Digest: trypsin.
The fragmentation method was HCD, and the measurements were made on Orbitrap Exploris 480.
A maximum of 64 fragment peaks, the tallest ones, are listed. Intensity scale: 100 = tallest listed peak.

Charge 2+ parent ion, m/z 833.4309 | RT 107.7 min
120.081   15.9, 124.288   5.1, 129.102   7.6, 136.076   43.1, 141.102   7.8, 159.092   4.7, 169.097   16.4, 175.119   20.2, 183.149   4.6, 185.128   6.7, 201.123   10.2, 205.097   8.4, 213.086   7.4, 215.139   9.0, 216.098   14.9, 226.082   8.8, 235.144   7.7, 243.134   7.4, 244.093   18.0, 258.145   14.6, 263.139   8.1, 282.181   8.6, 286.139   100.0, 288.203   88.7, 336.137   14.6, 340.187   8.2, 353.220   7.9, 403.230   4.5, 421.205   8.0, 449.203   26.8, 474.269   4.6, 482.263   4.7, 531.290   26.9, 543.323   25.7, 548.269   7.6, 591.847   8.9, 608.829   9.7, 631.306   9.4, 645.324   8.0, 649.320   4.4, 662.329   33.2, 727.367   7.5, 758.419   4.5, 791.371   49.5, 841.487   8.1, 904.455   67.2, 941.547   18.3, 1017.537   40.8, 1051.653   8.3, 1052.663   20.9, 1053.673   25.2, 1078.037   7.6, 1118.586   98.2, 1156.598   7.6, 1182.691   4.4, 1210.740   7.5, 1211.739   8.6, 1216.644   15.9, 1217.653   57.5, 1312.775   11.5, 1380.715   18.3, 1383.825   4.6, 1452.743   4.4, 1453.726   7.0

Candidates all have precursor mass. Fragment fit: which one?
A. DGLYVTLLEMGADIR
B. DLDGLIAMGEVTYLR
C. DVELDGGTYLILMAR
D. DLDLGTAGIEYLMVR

A. b and y ions with a match: 16 for A, 2 for B, 1 for C and 1 for D.

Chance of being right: 99%
Peak identities:
136.076 imm(Y)
175.119 y1
201.123 int VT
215.139 int TL
235.144 int YV-CO
243.134 int LE
244.093 int GAD
258.145 a3
263.139 int YV
286.139 b3
288.203 y2
403.230 y3
421.205 a4
449.203 b4
474.269 y4
531.290 y5
548.269 b5
631.306 b6-H2O
649.320 b6
662.329 y6
791.371 y7
904.455 y8
1017.537 y9
1118.586 y10
1217.653 y11
1380.715 y12